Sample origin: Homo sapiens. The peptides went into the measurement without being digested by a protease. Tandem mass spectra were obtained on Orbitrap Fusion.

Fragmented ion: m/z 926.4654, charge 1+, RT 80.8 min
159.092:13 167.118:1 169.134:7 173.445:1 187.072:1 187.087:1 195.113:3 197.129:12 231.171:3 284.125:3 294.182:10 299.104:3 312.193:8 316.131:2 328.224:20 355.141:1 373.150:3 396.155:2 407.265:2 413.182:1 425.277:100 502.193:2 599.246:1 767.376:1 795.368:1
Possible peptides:
1. GEWEPPVI	99%
Calculated monoisotopic mass: 925.4545 Da | Share of listed intensity explained: 91% | Cleavages seen: 6 of 7 | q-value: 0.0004 | Protein: Calreticulin (CALR, P27797) | Precursor neutral mass: 925.458 Da | Stretches of unproven order: G1-E2
Interpreted peaks:
159.092 13 immonium W
167.118 1 PP-28 internal
169.134 7 PV-28 internal
173.445 1 none
187.072 1 b_2
187.087 1 none
195.113 3 PP internal
197.129 12 PV internal
231.171 3 y_2
284.125 3 none
294.182 10 PPV internal
299.104 3 none
312.193 8 none
316.131 2 EW internal
328.224 20 y_3
355.141 1 none
373.150 3 b_3
396.155 2 none
407.265 2 y_4-18
413.182 1 WEP internal
425.277 100 y_4
502.193 2 b_4
599.246 1 b_5
767.376 1 a_7
795.368 1 b_7